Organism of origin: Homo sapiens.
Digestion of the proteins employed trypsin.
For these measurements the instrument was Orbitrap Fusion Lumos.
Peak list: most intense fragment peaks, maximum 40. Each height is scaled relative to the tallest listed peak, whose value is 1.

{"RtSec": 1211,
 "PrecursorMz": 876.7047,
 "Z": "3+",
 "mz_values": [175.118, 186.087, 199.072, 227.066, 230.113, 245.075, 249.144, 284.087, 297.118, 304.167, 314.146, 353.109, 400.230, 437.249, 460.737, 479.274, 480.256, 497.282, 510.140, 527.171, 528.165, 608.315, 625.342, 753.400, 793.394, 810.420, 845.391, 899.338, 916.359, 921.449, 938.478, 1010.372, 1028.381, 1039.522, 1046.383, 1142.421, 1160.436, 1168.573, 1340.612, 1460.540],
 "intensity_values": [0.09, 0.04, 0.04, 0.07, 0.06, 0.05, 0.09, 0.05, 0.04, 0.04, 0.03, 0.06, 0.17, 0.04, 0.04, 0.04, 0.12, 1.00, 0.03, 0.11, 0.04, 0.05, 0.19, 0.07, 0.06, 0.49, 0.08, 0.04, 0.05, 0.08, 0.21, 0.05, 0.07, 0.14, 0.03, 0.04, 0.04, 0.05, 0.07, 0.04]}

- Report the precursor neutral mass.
  2627.092 Da, which is the difference m/z − 1.00728 multiplied by 3.

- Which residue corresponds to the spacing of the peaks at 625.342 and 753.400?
  The peaks are 128.058 apart, matching glutamine (Q) with residue mass 128.059.

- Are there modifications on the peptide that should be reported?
  None.

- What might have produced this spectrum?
  EDGNEEDKENQGDETQGQQPPQR - high, 99%

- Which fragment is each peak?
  {"y4": 497.282, "y7": 810.420, "y8": 938.478, "y5": 625.342, "y3": 400.230, "y9": 1039.522, "y4-NH3": 480.256, "b5-H2O": 527.171, "y1": 175.118, "y4^2": 249.144, "y8-NH3": 921.449, "y12": 1340.612, "b2-H2O": 227.066, "y6": 753.400, "b9-H2O": 1028.381, "y7-NH3": 793.394, "internal-TQ": 230.113, "b2": 245.075, "b3-H2O": 284.087, "y5-NH3": 608.315, "y10": 1168.573, "b10": 1160.436, "b10-H2O": 1142.421, "b13": 1460.540, "y4-H2O": 479.274, "internal-QG": 186.087, "b8-H2O": 899.338, "b9": 1046.383, "internal-QGQ": 314.146}

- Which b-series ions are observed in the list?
  b2, b9, b10 and b13.